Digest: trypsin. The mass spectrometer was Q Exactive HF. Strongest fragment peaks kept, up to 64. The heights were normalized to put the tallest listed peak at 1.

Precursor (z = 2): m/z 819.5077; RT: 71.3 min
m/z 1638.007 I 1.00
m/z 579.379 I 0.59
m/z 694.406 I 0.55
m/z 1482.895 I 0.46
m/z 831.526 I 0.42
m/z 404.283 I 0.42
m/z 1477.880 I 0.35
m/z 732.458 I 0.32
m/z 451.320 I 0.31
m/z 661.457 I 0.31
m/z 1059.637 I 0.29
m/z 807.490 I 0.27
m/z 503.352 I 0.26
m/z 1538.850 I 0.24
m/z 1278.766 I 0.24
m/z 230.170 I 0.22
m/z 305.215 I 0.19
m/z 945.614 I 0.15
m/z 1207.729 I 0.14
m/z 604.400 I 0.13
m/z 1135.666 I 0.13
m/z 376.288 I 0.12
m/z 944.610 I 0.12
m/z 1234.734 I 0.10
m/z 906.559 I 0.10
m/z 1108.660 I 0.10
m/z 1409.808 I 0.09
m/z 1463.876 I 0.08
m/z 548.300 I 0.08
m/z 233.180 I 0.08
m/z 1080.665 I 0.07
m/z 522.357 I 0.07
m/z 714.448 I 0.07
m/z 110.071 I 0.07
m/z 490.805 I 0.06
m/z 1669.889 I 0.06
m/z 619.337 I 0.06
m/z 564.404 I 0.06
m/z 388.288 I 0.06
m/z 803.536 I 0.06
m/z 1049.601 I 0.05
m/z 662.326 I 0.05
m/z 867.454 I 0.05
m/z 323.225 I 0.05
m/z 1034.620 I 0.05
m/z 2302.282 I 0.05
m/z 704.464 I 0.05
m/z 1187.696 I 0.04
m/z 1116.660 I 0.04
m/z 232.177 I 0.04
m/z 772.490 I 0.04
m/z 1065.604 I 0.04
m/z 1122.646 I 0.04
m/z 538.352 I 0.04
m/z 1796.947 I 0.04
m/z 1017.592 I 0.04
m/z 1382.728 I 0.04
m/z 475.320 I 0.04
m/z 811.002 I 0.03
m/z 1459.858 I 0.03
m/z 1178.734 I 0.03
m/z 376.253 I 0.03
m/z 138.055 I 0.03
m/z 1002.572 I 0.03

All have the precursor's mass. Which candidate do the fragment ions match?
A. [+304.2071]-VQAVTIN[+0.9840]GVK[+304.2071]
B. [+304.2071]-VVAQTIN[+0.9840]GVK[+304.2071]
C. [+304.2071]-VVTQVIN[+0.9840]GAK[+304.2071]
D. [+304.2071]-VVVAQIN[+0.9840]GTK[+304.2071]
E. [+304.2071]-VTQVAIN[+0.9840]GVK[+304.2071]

It's C: [+304.2071]-VVTQVIN[+0.9840]GAK[+304.2071].

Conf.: firm
Peak assignments: 305.215 = intact tag; 376.288 = a1; 404.283 = b1; 451.320 = y1; 503.352 = b2; 522.357 = y2; 579.379 = y3; 604.400 = b3; 694.406 = y4; 704.464 = a4; 714.448 = b4-H2O; 732.458 = b4; 803.536 = a5; 807.490 = y5; 811.002 = prec-NH3^2+; 831.526 = b5; 906.559 = y6; 944.610 = b6; 1017.592 = y7-NH3; 1034.620 = y7; 1059.637 = b7; 1116.660 = b8; 1135.666 = y8; 1187.696 = b9; 1234.734 = y9; 1638.007 = prec